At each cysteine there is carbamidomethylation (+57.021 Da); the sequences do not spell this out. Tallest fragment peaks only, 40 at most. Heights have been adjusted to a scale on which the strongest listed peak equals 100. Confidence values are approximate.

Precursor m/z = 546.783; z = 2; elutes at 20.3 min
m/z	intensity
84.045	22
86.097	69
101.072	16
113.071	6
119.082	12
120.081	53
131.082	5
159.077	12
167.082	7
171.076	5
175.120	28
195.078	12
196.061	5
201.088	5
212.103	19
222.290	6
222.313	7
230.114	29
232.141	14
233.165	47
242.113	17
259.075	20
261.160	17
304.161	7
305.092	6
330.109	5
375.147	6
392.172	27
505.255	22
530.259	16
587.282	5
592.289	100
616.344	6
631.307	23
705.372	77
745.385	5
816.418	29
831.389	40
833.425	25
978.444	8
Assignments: y1 175.12 | y2 232.14 | y3 392.17 | y4 505.26 | y5 592.29 | y6 705.37 | y7 833.43 | b2 159.08 | y3-NH3 375.15 | b3-H2O 242.11 | a2 131.08 | internal TQ-H2O 212.10 | internal TQ 230.11 | imm. Q-NH3 84.05 | imm. L/I 86.10 | imm. Q 101.07
Best hit: ASTQLSLCGR
P(correct): 0.90
Alternatives: none close
Modified residues: only the fixed ones; Calculated monoisotopic mass: 1091.5393 Da; Matched intensity: 58%; Cleavages seen: 8 of 9; Protein: Suppressor of anucleate metulae protein B (SMACR_06115, A0A8S9A2U7); Position in protein: 428-437; Observed mass: 1091.551 Da; Residues the ladder does not order: A1-S2

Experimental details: Taxon: Sordaria macrospora. Proteolysis was carried out with trypsin. Mass spectrometer Q Exactive HF, fragmentation HCD.